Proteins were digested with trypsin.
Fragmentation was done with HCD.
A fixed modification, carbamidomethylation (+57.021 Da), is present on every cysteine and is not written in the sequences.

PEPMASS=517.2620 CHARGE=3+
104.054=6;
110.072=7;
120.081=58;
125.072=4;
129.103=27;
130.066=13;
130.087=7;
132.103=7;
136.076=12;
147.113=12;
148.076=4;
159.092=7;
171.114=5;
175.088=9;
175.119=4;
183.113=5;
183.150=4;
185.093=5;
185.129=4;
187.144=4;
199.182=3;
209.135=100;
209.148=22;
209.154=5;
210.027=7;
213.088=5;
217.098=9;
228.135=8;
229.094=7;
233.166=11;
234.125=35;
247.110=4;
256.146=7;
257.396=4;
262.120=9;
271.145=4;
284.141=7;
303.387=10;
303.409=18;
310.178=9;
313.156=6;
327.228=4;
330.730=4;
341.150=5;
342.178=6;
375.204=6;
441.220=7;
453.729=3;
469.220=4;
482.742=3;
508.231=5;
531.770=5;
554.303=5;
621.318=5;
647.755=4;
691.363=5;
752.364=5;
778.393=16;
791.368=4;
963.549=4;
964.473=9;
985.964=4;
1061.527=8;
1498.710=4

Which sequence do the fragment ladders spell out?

The precursor at m/z 517.2620, charge 3+, has a neutral mass of 1548.764 Da.

y ions: C-terminus first, starting mass water plus a proton (19.018):
y1 147.113: +128.095 = K
y2 310.178: +163.065 = Y
y3 441.220: +131.042 = M
y4 554.303: +113.083 = L/I
y5 691.363: +137.060 = H
y6 778.393: +87.030 = S
y7 964.473: +186.080 = W
y8 1061.527: +97.054 = P
From the last y ion to the intact peptide (MH+): 488.24 = a stretch that the mass alone does not identify

The b ions, taken from the N-terminus, build up from a proton (1.007):
b2 262.120: +261.113 = a gap, perhaps F + N
b3 375.204: +113.084 = L/I

Joining the ladders at b 375.204 and y 1061.527: 114.05 = N

Partial sequence: <gap 261.113>LNPWSHLMYK. Mass does not tell L from I, so L stands for either.

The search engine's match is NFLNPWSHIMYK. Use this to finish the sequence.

261.113 = NF (calculated 261.111)
Peptide mass: 1548.755 Da (calculated).

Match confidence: 99%
Peak labels: immonium M (104.054); immonium H (110.072); immonium F (120.081); y1-18 (129.103); y1-17 (130.087); immonium Y (136.076); y1 (147.113); immonium W (159.092); a2 (234.125); b2 (262.120); y2 (310.178); b3 (375.204); y3 (441.220); y7^2 (482.742); int. PWSH (508.231); y4 (554.303); int. PWSHI (621.318); y5 (691.363); y6 (778.393); y7 (964.473); y8 (1061.527)